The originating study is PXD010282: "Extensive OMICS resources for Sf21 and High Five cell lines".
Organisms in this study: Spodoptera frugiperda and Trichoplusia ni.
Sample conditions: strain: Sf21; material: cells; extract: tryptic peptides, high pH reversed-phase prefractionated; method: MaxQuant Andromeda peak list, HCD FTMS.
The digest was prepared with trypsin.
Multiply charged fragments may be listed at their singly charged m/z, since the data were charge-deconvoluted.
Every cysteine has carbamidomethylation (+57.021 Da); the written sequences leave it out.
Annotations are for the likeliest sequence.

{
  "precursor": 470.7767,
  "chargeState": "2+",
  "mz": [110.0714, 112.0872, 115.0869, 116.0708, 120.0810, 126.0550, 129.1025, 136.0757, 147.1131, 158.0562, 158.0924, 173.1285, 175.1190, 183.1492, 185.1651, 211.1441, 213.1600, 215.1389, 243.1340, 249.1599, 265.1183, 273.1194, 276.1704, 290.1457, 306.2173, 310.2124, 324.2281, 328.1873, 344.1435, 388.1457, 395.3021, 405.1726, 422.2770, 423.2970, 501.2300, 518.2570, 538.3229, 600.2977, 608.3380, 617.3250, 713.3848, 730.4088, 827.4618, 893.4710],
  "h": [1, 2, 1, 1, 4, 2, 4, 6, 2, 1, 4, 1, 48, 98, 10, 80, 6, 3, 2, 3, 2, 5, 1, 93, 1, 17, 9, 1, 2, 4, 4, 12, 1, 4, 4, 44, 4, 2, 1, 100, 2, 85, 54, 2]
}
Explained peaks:
112.0872,R-NH3 immonium
158.0924,y1-NH3
175.1190,y1
183.1492,a2
185.1651,int(LV-CO)
211.1441,b2
213.1600,int(LV)
273.1194,y2-NH3
290.1457,y2
306.2173,b3-H2O
310.2124,int(PLV)
324.2281,b3
328.1873,int(VLD)
344.1435,int(LDD)
388.1457,y3-NH3
395.3021,a4
405.1726,y3
423.2970,b4
501.2300,y4-NH3
518.2570,y4
538.3229,int(PLVLD)
600.2977,y5-NH3
617.3250,y5
713.3848,y6-NH3
730.4088,y6
827.4618,y7
Suggested sequence: LPLVLDDR - 0.99
Modified residues: none | Elemental formula: C42H73N11O13 | Mass error: -0.1 ppm | Intensity explained: 95% | Bonds covered: 7 of 7 | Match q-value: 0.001 | Observed mass: 939.539 Da